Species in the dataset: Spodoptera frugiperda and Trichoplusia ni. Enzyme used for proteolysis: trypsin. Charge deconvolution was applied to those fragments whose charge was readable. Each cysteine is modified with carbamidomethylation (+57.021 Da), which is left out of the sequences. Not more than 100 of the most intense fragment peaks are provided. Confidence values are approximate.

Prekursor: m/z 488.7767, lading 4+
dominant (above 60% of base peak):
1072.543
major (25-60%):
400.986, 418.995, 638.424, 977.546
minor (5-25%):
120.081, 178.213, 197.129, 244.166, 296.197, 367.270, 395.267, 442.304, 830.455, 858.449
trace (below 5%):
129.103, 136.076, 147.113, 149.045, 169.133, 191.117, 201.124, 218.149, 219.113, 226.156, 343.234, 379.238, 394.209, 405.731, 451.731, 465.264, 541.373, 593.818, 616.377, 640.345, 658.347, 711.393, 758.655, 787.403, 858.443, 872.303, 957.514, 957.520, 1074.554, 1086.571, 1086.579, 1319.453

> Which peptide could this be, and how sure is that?
RKPEEFAVDIEPVVVPK (firm, 99%)

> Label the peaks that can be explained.
y1 +K at 147.113, y2 +P at 244.166, y3 +V at 343.234, y4 +V at 442.304, y5 +V at 541.373, y6 +P at 638.424, b5 at 640.345, b6 +F at 787.403, b6^2 at 394.209, b7 +A at 858.449, b8 +V at 957.514, b9 +D at 1072.543, y1-H2O at 129.103, y2-H2O at 226.156, a7 at 830.455, int. PV-CO at 169.133, int. FA-CO at 191.117, int. PV at 197.129, int. FA at 219.113, int. PVV at 296.197, int. PVVV at 395.267, imm(F) at 120.081

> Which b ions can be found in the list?
b5, b6, b7, b8 and b9.

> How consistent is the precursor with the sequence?
That is an error of -0.1 ppm, since the calculated m/z is 488.7767.